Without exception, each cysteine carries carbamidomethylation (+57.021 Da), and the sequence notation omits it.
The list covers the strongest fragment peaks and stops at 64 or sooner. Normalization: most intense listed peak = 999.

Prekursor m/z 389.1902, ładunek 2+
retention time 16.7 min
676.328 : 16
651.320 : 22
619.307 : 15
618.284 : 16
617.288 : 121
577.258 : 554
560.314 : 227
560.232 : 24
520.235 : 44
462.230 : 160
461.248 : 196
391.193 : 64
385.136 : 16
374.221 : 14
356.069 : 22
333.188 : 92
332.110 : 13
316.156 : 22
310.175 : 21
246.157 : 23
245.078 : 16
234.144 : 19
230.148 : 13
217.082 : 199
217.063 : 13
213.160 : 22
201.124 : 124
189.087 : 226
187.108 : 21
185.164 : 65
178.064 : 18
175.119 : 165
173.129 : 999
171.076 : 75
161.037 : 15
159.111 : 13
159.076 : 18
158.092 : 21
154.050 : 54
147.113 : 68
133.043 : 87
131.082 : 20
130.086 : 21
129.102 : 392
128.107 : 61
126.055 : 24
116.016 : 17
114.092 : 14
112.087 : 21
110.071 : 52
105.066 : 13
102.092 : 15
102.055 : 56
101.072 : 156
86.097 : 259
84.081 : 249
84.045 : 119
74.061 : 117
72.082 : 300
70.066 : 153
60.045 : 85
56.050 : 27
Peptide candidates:
  TVDESAR: high
Mods: none | Formula: C30H52N10O14 | Theoretical neutral mass: 776.3664 Da | Matched intensity: 55% | Backbone bonds with an ion: 6 of 6 | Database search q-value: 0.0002 | Source protein: Protein PALS2 (Pals2, Q9JLB0) | Residues: 502-508 | Taxon: Mus musculus | Residues whose order the peaks leave open: none
What each peak is: S immonium (60.05), V immonium (72.08), a1+ (74.06), E-H2O immonium (84.05), E immonium (102.06), R-NH3 immonium (112.09), internal SA-CO (131.08), y1-NH3+ (158.09), internal SA (159.08), a2+ (173.13), y1+ (175.12), internal ES-CO (189.09), b2+ (201.12), internal ES (217.08), internal DE (245.08), y2+ (246.16), internal DES (332.11), y3+ (333.19), y4+ (462.23), y5-NH3+ (560.23), y5+ (577.26), y6+ (676.33)

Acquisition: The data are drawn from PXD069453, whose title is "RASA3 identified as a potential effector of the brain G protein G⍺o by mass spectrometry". Sample from Mus musculus. Sample details: material: whole brain lysate immunoprecipitate; treatment: control IgG IP; extract: gel plug in-gel tryptic digest. Protein cleavage by trypsin. Acquired on Q Exactive Plus.